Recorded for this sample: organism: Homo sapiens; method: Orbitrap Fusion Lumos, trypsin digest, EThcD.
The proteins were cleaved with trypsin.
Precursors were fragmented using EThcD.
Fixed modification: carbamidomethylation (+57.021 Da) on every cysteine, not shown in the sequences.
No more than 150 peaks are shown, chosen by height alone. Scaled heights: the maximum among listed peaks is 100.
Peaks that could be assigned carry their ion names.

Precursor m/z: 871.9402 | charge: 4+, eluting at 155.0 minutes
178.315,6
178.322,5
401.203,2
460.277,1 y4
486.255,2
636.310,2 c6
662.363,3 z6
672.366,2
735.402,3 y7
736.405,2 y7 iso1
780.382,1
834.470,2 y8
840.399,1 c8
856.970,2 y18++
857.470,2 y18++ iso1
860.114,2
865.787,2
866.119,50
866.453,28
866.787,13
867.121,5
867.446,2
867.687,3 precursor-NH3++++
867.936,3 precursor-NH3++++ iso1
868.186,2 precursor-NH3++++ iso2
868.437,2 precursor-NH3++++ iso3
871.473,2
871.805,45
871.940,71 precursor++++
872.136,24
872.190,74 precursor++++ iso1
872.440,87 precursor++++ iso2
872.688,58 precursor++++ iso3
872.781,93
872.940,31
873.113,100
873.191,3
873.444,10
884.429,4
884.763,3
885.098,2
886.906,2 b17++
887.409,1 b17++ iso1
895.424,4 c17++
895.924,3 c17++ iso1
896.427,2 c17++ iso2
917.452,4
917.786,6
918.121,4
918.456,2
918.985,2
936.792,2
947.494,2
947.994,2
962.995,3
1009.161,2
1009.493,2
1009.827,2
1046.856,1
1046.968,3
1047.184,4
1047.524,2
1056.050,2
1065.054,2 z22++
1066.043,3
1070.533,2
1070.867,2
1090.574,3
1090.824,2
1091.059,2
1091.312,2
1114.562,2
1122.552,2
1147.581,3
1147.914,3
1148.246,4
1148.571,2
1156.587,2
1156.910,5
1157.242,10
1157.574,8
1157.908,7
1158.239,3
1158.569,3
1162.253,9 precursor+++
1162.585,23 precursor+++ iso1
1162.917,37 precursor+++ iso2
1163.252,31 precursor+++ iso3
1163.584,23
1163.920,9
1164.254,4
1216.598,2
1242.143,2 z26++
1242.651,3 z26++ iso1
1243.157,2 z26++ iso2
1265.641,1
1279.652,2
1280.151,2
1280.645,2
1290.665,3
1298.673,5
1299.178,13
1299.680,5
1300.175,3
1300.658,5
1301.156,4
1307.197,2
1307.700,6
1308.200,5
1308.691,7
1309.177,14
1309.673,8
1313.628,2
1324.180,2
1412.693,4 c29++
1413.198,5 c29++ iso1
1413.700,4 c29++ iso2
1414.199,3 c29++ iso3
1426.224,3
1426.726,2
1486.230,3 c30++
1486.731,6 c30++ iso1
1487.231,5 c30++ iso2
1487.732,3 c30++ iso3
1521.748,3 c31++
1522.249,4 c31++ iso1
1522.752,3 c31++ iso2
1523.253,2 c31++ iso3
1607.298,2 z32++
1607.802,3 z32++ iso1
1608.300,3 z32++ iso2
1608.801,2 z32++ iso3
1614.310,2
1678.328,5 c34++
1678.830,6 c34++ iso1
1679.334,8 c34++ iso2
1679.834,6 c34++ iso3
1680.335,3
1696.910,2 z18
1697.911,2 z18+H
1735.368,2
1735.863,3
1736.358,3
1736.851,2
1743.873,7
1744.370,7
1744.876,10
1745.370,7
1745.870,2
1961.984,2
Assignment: TPGHPEFGYTPGVETTTGPLGQGLANAVGFALAEK
Match probability: 0.99
Chemical formula: C157H238N40O50
Monoisotopic mass: 3483.7310 Da
Explained intensity: 42%
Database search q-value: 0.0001
Neutral mass: 3483.732 Da